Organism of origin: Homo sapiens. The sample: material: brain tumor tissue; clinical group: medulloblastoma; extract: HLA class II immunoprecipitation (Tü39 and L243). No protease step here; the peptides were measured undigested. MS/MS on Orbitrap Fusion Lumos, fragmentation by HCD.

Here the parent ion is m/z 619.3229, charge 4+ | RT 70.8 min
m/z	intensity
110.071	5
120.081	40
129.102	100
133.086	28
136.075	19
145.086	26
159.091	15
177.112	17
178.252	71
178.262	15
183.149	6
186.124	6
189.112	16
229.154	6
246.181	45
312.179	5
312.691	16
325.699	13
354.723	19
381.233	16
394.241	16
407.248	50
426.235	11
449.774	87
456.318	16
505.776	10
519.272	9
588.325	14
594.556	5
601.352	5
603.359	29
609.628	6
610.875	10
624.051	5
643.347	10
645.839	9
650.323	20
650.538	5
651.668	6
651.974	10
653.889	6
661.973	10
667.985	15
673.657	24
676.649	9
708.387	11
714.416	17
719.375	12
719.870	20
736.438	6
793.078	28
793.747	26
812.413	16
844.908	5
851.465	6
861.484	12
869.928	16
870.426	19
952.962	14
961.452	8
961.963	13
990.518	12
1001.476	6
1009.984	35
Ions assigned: y2 (246.18); y4 (456.32); y7 (714.42); y8 (861.48); y9 (990.52); y11 2+ (588.33); y12 2+ (645.84); y13 2+ (719.38); y14 2+ (812.41); y15 2+ (869.93); y22 3+ (793.08); b7 2+ (312.18); b8 (736.44); b9 (851.47); b9 2+ (426.24); b10 2+ (519.27); b12 2+ (650.32); b18 2+ (952.96); b19 2+ (1009.98); b19 3+ (673.66); y2-NH3 (229.15); b19-NH3 2+ (1001.48); imm(F) (120.08); imm(W) (159.09); y13 2+ iso1 (719.87); y15 2+ iso1 (870.43)
Possible peptides: {"PPSAKAAIDWFDGKEFSGNPIKV": "99%"}
PTMs: none
Formula: C115H172N28O33
Monoisotopic mass: 2473.2642 Da
Precursor mass error: -0.7 ppm
Protein: RNA-binding protein FUS (FUS, P35637)
Protein positions: 344-366
Organism: Homo sapiens
Observed mass: 2473.262 Da